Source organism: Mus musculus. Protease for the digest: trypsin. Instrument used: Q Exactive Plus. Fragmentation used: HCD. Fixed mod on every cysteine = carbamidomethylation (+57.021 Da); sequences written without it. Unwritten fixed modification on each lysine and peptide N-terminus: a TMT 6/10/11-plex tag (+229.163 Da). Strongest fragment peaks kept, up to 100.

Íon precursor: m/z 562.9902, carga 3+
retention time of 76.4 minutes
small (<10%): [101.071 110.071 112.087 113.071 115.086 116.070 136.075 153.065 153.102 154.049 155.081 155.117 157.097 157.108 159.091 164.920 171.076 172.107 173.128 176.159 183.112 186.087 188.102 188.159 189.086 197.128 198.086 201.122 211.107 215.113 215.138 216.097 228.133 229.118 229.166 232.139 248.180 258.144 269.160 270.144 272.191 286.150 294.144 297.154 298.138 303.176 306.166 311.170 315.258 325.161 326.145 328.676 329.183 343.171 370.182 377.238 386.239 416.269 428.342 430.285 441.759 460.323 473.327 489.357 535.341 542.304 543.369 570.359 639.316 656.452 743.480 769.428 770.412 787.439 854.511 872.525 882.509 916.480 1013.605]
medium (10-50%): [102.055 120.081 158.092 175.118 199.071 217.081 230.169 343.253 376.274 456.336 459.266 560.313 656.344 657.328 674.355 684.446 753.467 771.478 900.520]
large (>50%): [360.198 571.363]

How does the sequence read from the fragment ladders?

The precursor has m/z 562.9902 and charge 3+, which gives a neutral mass of 1685.949 Da.

y fragments, read from the C-terminus, starting with one water and one proton (19.018):
y1 175.118: +156.100 = R
y2 232.139: +57.021 = G
y3 303.176: +71.037 = A
y4 360.198: +57.022 = G
y5 459.266: +99.068 = V
y6 560.313: +101.047 = T
y7 674.355: +114.042 = N
y8 787.439: +113.084 = L/I
y9 916.480: +129.041 = E
The whole peptide (MH+) lies 770.48 above the last y ion, matching a stretch that the mass alone does not identify

b ions, from the N-terminus, starting at a proton (1.007):
b1 343.253: +342.246 = L/I with the terminal +229.16
b2 456.336: +113.083 = L/I
b3 571.363: +115.027 = D
b4 684.446: +113.083 = L/I
b5 771.478: +87.032 = S
b6 900.520: +129.042 = E
b7 1013.605: +113.085 = L/I

Match = LLDISELNTVGAGR, mass (calc.) = 1685.951 Da. The mass differences alone cannot distinguish L from I.

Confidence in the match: high, 99%
Ion assignments: 571.363 (b3); 360.198 (y4); 900.520 (b6); 230.169 (tag ion); 674.355 (y7); 459.266 (y5); 684.446 (b4); 753.467 (b5-H2O); 102.055 (E immonium); 560.313 (y6); 771.478 (b5); 343.253 (b1); 175.118 (y1); 657.328 (y7-NH3); 456.336 (b2); 158.092 (y1-NH3); 656.344 (y7-H2O); 199.071 (int. SE-H2O); 217.081 (int. SE); 215.113 (y2-NH3); 882.509 (b6-H2O); 343.171 (y4-NH3); 216.097 (int. NT); 872.525 (a6); 198.086 (int. NT-H2O); 228.133 (int. LN); 183.112 (int. IS-H2O); 787.439 (y8); 232.139 (y2); 315.258 (a1); 303.176 (y3); 173.128 (int. IS-CO); 1013.605 (b7); 543.369 (a3); 201.122 (int. IS); 770.412 (y8-NH3); 656.452 (a4); 189.086 (int. SE-CO); 188.102 (int. NT-CO); 769.428 (y8-H2O); 112.087 (R-NH3 immonium); 743.480 (a5); 916.480 (y9); 286.150 (y3-NH3); 328.676 (y7-H2O²⁺); 258.144 (int. TVG); 311.170 (int. LNT-H2O); 428.342 (a2); 229.118 (int. LD); 542.304 (y6-H2O); 329.183 (int. LNT); 157.097 (int. VG); 186.087 (int. GAG); 157.108 (y1-H2O)